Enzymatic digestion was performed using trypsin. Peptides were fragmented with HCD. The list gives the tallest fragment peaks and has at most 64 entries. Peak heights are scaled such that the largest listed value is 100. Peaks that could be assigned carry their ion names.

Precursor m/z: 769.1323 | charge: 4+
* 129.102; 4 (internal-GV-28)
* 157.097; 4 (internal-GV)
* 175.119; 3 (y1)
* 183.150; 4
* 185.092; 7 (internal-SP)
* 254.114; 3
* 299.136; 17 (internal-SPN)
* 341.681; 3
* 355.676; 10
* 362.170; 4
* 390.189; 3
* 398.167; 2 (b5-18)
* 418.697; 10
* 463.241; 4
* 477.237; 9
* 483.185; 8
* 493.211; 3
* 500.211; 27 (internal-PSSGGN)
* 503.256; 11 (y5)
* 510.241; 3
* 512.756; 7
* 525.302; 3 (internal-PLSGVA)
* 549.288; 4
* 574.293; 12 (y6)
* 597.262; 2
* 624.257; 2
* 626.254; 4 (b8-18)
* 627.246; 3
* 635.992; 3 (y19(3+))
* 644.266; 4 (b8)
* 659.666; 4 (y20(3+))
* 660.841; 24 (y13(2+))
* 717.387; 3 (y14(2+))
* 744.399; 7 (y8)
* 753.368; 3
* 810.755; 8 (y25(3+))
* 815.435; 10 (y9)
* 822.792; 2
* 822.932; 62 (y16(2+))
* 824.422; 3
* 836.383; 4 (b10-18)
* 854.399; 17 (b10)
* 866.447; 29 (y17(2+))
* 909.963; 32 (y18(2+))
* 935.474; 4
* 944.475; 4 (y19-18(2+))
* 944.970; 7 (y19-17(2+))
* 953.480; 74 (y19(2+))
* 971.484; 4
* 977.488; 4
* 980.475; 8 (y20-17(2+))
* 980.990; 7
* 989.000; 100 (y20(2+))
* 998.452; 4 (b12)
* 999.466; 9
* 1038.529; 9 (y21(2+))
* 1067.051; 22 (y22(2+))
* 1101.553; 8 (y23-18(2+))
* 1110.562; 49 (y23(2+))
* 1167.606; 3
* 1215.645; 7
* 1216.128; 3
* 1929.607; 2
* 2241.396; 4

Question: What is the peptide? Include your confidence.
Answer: GSPSSGGNPLSGVASSSPNLPHRDAAVAGSSPR
P(correct): 0.99